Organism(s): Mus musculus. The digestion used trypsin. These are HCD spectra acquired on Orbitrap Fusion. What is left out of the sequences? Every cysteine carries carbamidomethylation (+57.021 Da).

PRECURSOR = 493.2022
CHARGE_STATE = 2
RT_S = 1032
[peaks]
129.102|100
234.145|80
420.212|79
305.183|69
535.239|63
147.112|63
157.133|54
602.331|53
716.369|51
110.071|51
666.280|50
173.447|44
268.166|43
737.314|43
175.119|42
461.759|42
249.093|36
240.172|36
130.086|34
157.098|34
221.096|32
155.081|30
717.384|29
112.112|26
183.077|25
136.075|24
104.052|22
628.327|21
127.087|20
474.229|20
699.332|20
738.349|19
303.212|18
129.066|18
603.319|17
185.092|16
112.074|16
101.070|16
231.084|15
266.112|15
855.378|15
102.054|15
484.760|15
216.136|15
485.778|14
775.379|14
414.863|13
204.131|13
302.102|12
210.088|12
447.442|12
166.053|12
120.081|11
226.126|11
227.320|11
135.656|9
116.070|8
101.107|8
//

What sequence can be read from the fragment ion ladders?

From precursor m/z 493.2022 and charge 2+, the neutral mass comes to 984.390 Da.

We read the y series from the C-terminus, starting from water plus a proton (19.018):
y1 147.112: +128.094 = K
y2 234.145: +87.033 = S
y3 305.183: +71.038 = A
y4 420.212: +115.029 = maybe D
y5 535.239: +115.027 = D
y6 666.280: +131.041 = M
y7 737.314: +71.034 = A
From the last y ion to the whole peptide (MH+): 248.08 = a gap that fits M(+15.99) + T (order open)

These singly charged ions give only part of the sequence: [gap 248.08]AMD[gap 115.029]ASK.

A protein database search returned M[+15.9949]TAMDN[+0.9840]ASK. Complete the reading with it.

248.08 Da is M[+15.9949]T, whose residues add up to 248.083.
115.029 Da is N[+0.9840], whose residues add up to 115.027.
Total: 984.389 Da calculated, 984.390 Da from the precursor.

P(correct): 99%
Annotation: 147.11 is y1 | 234.15 is y2 | 305.18 is y3 | 420.21 is y4 | 535.24 is y5 | 666.28 is y6 | 737.31 is y7 | 249.09 is b2 | 129.10 is y1-18 | 130.09 is y1-17 | 216.14 is y2-18 | 185.09 is b2-64 | 231.08 is b2-18 | 221.10 is a2 | 302.10 is internal DN[+0.9840]A | 101.11 is immonium K | 104.05 is immonium M